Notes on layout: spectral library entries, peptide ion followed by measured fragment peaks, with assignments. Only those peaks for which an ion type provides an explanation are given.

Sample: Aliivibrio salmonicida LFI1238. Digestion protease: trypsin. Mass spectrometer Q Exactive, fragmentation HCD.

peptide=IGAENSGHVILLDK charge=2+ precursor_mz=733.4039
MZ=101.0714|INT=16 "int GA-CO"
MZ=102.0555|INT=10 "immonium E"
MZ=110.0716|INT=21 "immonium H"
MZ=129.0660|INT=8 "int GA"
MZ=129.1024|INT=100 "y(1)-H2O"
MZ=130.0864|INT=24 "y(1)-NH3"
MZ=147.1128|INT=47 "y(1)"
MZ=171.1129|INT=39 "b(2)"
MZ=201.0871|INT=8 "int AE"
MZ=216.0980|INT=8 "int EN-CO"
MZ=227.1751|INT=5 "int IL"
MZ=242.1499|INT=16 "b(3)"
MZ=244.0927|INT=7 "int EN"
MZ=244.1288|INT=11 "y(2)-H2O"
MZ=258.1086|INT=6 "int GAE"
MZ=262.1397|INT=53 "y(2)"
MZ=371.1922|INT=7 "b(4)"
MZ=375.2237|INT=23 "y(3)"
MZ=488.3081|INT=17 "y(4)"
MZ=601.3922|INT=10 "y(5)"
MZ=603.8258|INT=5 "y(11)-H2O++"
MZ=668.3486|INT=5 "y(13)-NH3++"
MZ=676.8620|INT=14 "y(13)++"
MZ=700.4601|INT=6 "y(6)"
MZ=766.3470|INT=9 "b(8)"
MZ=865.4171|INT=11 "b(9)"
MZ=894.5455|INT=9 "y(8)"
MZ=978.5026|INT=9 "b(10)"
MZ=981.5691|INT=6 "y(9)"
MZ=1091.5845|INT=10 "b(11)"
MZ=1095.6121|INT=6 "y(10)"
Chance of being right: 0.99

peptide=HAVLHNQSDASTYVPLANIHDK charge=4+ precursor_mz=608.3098
MZ=181.1085|INT=9 "a(2)"
MZ=183.1493|INT=31 "int PL-CO"
MZ=185.1284|INT=20 "int LA"
MZ=185.1651|INT=10 "int VL-CO"
MZ=187.0714|INT=11 "int DA"
MZ=209.1033|INT=24 "b(2)"
MZ=211.1443|INT=20 "int PL"
MZ=213.1597|INT=12 "int VL"
MZ=228.1344|INT=21 "int NI"
MZ=253.0931|INT=23 "int HD"
MZ=262.1400|INT=13 "y(2)"
MZ=308.1716|INT=10 "b(3)"
MZ=396.2242|INT=20 "int PLAN"
MZ=399.1981|INT=39 "y(3)"
MZ=400.7127|INT=23 "b(7)++"
MZ=421.2565|INT=15 "b(4)"
MZ=444.2276|INT=14 "b(8)++"
MZ=454.2538|INT=55 "y(8)++"
MZ=501.7417|INT=82 "b(9)++"
MZ=509.3074|INT=10 "int PLANI"
MZ=512.2817|INT=10 "y(4)"
MZ=528.2549|INT=11 "b(10)-H2O++"
MZ=537.2608|INT=88 "b(10)++"
MZ=558.3167|INT=9 "b(5)"
MZ=571.7710|INT=56 "b(11)-H2O++"
MZ=580.7756|INT=33 "b(11)++"
MZ=622.2940|INT=72 "b(12)-H2O++"
MZ=626.3223|INT=14 "y(5)"
MZ=631.2996|INT=19 "b(12)++"
MZ=646.3663|INT=11 "int PLANIH"
MZ=697.3624|INT=54 "y(6)"
MZ=712.8304|INT=11 "b(13)++"
MZ=810.4448|INT=27 "y(7)"
MZ=907.4995|INT=100 "y(8)"
MZ=1243.5806|INT=10 "b(12)-H2O"
Chance of being right: 0.99

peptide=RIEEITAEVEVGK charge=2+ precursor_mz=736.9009
MZ=102.0553|INT=23 "immonium E"
MZ=112.0871|INT=2 "immonium R-NH3"
MZ=129.1023|INT=49 "y(1)-H2O"
MZ=130.0862|INT=22 "y(1)-NH3"
MZ=147.1127|INT=33 "y(1)"
MZ=173.0919|INT=2 "int TA"
MZ=186.1236|INT=24 "y(2)-H2O"
MZ=187.1075|INT=7 "y(2)-NH3"
MZ=201.0869|INT=8 "int AE"
MZ=201.1232|INT=6 "int EV-CO"
MZ=204.1341|INT=100 "y(2)"
MZ=211.1075|INT=4 "int EV-H2O"
MZ=229.1180|INT=12 "int EV"
MZ=302.1342|INT=4 "int TAE"
MZ=303.2022|INT=49 "y(3)"
MZ=362.7027|INT=4 "b(6)-H2O++"
MZ=371.7078|INT=2 "b(6)++"
MZ=398.2212|INT=10 "b(7)-H2O++"
MZ=399.2349|INT=5 "b(3)"
MZ=407.2263|INT=3 "b(7)++"
MZ=414.2339|INT=8 "y(4)-H2O"
MZ=432.2447|INT=12 "y(4)"
MZ=471.7477|INT=12 "b(8)++"
MZ=521.2820|INT=6 "b(9)++"
MZ=528.2775|INT=6 "b(4)"
MZ=531.3135|INT=7 "y(5)"
MZ=641.3610|INT=8 "b(5)"
MZ=724.3980|INT=3 "b(6)-H2O"
MZ=727.8951|INT=4 "precursor-H2O++"
MZ=728.3912|INT=7 "precursor-NH3++"
MZ=742.4078|INT=8 "b(6)"
MZ=785.4511|INT=2 "a(7)"
MZ=813.4454|INT=15 "b(7)"
MZ=914.4935|INT=5 "a(8)"
MZ=925.4634|INT=3 "b(8)-NH3"
MZ=942.4877|INT=54 "b(8)"
MZ=1013.5615|INT=4 "a(9)"
MZ=1041.5570|INT=18 "b(9)"
MZ=1142.6052|INT=10 "a(10)"
MZ=1153.5734|INT=3 "b(10)-NH3"
MZ=1170.5995|INT=53 "b(10)"
MZ=1241.6735|INT=6 "a(11)"
MZ=1269.6680|INT=14 "b(11)"
MZ=1326.6898|INT=8 "b(12)"
Chance of being right: 0.99